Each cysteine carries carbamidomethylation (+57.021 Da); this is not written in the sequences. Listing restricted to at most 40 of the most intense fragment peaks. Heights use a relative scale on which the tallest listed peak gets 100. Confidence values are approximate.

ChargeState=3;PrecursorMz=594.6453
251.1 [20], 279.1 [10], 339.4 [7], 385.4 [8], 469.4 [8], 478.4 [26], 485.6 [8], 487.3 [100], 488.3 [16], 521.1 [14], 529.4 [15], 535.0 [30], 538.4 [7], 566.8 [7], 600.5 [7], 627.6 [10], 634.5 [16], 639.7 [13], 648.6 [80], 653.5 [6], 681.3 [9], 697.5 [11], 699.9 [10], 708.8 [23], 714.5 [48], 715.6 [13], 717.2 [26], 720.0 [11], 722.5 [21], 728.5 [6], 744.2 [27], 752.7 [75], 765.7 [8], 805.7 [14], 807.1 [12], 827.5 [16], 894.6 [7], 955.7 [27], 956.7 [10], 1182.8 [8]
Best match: no reliable match
Precursor neutral mass: 1780.914 Da

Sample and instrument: The proteins underwent trypsin digestion. Expect fragment mass errors of up to 0.5 m/z.